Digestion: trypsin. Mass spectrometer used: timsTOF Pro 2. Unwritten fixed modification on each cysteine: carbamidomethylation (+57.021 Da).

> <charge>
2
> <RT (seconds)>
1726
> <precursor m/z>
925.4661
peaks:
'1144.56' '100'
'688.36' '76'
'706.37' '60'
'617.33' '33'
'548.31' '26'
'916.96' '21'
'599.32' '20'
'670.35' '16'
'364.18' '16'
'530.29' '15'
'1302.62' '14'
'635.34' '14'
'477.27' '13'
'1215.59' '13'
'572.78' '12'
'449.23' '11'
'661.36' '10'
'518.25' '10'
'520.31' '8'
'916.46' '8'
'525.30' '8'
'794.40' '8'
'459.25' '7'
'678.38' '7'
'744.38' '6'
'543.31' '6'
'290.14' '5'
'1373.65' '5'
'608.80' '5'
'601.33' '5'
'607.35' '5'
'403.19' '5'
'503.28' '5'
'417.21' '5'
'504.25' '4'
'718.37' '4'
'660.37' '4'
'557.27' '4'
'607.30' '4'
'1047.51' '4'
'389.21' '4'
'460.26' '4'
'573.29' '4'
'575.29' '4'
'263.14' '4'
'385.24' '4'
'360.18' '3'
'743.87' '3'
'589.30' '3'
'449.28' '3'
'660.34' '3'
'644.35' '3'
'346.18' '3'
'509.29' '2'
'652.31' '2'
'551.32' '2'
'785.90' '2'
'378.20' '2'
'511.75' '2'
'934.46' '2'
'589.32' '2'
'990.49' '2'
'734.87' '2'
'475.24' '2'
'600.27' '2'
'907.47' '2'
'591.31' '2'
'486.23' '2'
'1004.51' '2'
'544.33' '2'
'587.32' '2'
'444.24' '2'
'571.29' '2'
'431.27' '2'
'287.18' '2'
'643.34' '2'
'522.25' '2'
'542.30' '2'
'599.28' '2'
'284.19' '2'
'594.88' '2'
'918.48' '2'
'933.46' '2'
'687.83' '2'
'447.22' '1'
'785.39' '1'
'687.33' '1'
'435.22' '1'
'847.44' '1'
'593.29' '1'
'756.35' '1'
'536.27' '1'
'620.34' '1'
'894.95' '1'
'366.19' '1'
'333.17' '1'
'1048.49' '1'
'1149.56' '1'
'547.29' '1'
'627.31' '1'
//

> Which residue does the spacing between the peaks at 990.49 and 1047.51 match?
The peaks are 57.02 apart, matching glycine (G) with residue mass 57.02.

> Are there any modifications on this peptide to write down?
No, there is none to report.

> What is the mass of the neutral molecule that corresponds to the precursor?
Take the m/z, subtract 1.00728, multiply what remains by 2, and you get 1848.918 Da.

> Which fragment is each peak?
290.14,y2+ +DR
389.21,y3+ +V
518.25,y4+ +E
617.33,y5+ +V
718.37,y6+ +T
933.46,y8+ +SQ
990.49,y9+ +G
1047.51,y10+ +G
1144.56,y11+ +P
572.78,y11++
1215.59,y12+ +A
1302.62,y13+ +S
1373.65,y14+ +A
687.33,y14++
743.87,y15++ +L
794.40,y16++ +T
263.14,b2+ +VY
364.18,b3+ +T
477.27,b4+ +L
548.31,b5+ +A
635.34,b6+ +S
706.37,b7+ +A
1004.51,b11+
599.32,y5-H2O+
734.87,y15-H2O++
785.39,y16-H2O++
346.18,b3-H2O+
459.25,b4-H2O+
530.29,b5-H2O+
688.36,b7-H2O+
520.31,a5+
607.35,a6+
678.38,a7+
916.46,prec-H2O++
449.23,int. YTLA
687.83,y14++ M+1
785.90,y16-H2O++ M+1

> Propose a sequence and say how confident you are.
VYTLASAPGGSQTVEVDR
Confidence in the match: very strong